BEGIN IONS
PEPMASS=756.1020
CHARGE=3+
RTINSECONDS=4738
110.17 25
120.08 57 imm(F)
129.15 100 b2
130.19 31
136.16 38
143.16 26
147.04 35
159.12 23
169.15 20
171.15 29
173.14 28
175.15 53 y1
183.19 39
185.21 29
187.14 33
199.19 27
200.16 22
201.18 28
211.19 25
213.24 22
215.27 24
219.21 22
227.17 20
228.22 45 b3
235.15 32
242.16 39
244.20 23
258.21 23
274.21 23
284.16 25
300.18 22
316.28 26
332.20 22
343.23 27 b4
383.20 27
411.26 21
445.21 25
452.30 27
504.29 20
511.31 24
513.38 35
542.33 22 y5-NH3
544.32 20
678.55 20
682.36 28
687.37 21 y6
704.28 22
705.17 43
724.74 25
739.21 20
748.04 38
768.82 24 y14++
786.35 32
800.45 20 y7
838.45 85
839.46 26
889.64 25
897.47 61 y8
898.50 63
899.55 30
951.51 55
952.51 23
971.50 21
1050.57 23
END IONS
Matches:
1. GAVDFLQKPVSVKPLQAALER, 0.99
Molecular formula: C103H172N28O29 | Error: -0.1 ppm | Bonds covered: 8 of 20 | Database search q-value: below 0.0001 | Order not shown by the fragments: G1-A2, F5-Q7, K8-K13, Q16-E20

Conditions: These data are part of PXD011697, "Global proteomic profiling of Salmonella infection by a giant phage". The sample derives from Salmonella phage SPN3US. Experimental condition: material: cells; medium: M9CA medium with glucose. Proteolysis was carried out with trypsin. Source instrument: Orbitrap Fusion Lumos. Fragments were measured at unit resolution, so match them within 0.5 m/z.